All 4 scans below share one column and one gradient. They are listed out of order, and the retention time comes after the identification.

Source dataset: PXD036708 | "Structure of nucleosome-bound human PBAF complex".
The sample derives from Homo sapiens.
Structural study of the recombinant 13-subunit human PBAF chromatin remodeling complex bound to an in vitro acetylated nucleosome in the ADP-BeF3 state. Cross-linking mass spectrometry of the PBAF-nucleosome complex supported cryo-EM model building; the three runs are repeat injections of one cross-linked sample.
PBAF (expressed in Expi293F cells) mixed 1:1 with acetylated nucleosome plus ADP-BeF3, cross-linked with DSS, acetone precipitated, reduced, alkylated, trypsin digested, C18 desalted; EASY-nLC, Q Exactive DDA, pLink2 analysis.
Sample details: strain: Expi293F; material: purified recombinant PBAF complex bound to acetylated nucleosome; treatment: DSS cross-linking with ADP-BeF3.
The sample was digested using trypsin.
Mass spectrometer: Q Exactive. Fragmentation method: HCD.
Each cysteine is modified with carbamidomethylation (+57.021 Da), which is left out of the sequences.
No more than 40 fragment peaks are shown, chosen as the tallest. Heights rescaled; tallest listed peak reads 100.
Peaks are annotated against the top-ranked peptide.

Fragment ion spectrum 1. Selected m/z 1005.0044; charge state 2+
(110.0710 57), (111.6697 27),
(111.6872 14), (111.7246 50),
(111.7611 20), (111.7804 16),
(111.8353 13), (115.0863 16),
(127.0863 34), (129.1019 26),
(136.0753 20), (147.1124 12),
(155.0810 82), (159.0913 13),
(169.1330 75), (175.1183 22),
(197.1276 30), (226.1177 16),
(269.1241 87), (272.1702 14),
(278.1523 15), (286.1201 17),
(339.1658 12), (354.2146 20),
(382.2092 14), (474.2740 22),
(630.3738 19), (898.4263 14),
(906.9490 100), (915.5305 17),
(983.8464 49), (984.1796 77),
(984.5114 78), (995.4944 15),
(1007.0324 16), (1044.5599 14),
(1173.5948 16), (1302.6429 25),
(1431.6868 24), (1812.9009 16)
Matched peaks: 147.11 y1 +K; 278.15 y2 +M; 474.27 y4 +PV; 630.37 y5 +R; 915.53 y7 +WV; 1044.56 y8 +E; 1173.59 y9 +E; 1302.64 y10 +E; 1431.69 y11 +E; 1812.90 y15; 906.95 y15++; 197.13 b2 +PV; 129.10 y1-H2O; 898.43 y15-NH3++; 169.13 a2; 269.12 internal-PGN; 382.21 internal-PGNL; 159.09 imm. W
Suggested sequence: PVPGNLEEEEWVRPVMK
Estimated confidence: secure, 99%
RT (min): 58.5

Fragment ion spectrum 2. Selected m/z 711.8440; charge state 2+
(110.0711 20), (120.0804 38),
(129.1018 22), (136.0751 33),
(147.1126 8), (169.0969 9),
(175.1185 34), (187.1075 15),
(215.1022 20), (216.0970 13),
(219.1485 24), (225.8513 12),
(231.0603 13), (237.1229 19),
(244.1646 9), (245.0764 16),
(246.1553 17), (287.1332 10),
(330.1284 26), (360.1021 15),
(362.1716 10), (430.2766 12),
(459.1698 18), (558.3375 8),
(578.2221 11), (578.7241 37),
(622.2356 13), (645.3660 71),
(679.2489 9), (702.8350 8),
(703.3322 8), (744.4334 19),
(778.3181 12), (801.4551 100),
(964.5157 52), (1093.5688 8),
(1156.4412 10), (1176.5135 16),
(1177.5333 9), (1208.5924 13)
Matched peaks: 175.12 y1 +R; 246.16 y2 +A; 430.28 y4 +AL; 558.34 y5 +Q; 645.37 y6 +S; 744.43 y7 +V; 801.46 y8 +G; 964.52 y9 +Y; 1093.57 y10 +E; 1208.59 y11 +D; 215.10 b2 +VD; 330.13 b3 +D; 459.17 b4 +E; 622.24 b5 +Y; 679.25 b6 +G; 778.32 b7 +V; 1177.53 b11; 187.11 a2; 702.84 precursor-H2O++; 703.33 precursor-NH3++; 216.10 internal-SQ; 231.06 internal-DD; 245.08 internal-DE; 287.13 internal-SQA; 360.10 internal-DDE; 136.08 imm. Y
Suggested sequence: VDDEYGVSQALAR
Estimated confidence: secure, 99%
RT (min): 49.7

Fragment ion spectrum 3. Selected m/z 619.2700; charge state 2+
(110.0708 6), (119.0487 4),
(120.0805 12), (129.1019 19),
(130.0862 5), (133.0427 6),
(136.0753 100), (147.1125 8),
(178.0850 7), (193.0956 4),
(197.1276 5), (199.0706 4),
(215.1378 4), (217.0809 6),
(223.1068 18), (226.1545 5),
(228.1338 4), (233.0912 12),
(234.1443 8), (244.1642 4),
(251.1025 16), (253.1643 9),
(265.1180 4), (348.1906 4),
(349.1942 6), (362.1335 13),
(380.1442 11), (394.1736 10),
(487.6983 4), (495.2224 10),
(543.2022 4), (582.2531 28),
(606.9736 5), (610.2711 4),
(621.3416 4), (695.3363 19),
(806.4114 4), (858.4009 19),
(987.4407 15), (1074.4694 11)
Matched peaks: 147.11 y1 +K; 234.14 y2 +S; 394.17 y3 +C; 495.22 y4 +T; 582.25 y5 +S; 695.34 y6 +L; 858.40 y7 +Y; 987.44 y8 +E; 1074.47 y9 +S; 251.10 b2 +YS; 380.14 b3 +E; 543.20 b4 +Y; 129.10 y1-H2O; 130.09 y1-NH3; 233.09 b2-H2O; 362.13 b3-H2O; 223.11 a2; 610.27 precursor-H2O++; 199.07 internal-SE-H2O; 217.08 internal-SE; 133.04 imm. C(cam); 136.08 imm. Y
Suggested sequence: YSEYLSTCSK
Estimated confidence: secure, 99%
RT (min): 24.7

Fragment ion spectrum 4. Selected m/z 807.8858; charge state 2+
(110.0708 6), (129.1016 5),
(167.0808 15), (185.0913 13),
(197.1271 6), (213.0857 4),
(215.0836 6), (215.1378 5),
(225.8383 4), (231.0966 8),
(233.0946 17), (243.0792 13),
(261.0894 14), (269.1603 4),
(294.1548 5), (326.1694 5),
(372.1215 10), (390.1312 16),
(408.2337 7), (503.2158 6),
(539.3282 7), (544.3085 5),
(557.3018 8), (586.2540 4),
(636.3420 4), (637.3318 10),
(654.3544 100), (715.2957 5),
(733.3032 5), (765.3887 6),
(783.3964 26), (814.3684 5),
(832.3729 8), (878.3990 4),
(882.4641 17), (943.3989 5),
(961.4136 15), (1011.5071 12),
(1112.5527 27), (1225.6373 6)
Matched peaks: 557.30 y5; 654.35 y6 +P; 783.40 y7 +E; 882.46 y8 +V; 1011.51 y9 +E; 1112.55 y10 +T; 1225.64 y11 +I; 261.09 b2 +EM; 390.13 b3 +E; 503.22 b4 +I; 733.30 b6 +TE; 832.37 b7 +V; 961.41 b8 +E; 636.34 y6-H2O; 637.33 y6-NH3; 765.39 y7-H2O; 243.08 b2-H2O; 372.12 b3-H2O; 586.25 b5-H2O; 715.30 b6-H2O; 814.37 b7-H2O; 943.40 b8-H2O; 233.09 a2; 197.13 internal-IT-H2O; 213.09 internal-TE-H2O; 215.14 internal-IT; 231.10 internal-TE; 326.17 internal-VEP; 408.23 internal-PPGR
Suggested sequence: EMEITEVEPPGRLD
Estimated confidence: secure, 99%
RT (min): 70.0